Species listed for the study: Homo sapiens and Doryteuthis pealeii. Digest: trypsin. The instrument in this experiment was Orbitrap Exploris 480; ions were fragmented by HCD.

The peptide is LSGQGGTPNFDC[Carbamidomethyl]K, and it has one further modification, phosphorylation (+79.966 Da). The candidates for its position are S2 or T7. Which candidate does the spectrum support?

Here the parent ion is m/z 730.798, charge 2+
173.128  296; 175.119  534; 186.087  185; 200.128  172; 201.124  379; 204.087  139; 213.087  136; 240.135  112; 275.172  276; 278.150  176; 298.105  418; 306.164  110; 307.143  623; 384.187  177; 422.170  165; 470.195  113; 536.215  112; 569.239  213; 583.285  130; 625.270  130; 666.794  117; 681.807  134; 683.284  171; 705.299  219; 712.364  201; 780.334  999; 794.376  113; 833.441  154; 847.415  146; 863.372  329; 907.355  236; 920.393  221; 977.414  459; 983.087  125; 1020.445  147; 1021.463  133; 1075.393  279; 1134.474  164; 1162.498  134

Answer: T7 (LSGQGGT[Phospho]PNFDC[Carbamidomethyl]K). The observation of b2 at 201.124 and y9 at 1075.393 is consistent with T7 and inconsistent with S2.

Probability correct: 99%
Peak labels: a2 = 173.128; int GQ = 186.087; b2 = 201.124; b3-H2O = 240.135; y2 = 307.143; y3 = 422.170; y4 = 569.239; b7-H3PO4 = 583.285; y12-H3PO4^2+ = 625.270; p-H3PO4^2+ = 681.807; y5 = 683.284; y6 = 780.334; b9-H3PO4 = 794.376; y7-H3PO4 = 863.372; y8-H3PO4 = 920.393; y9-H3PO4 = 977.414; y9 = 1075.393; y11-H3PO4 = 1162.498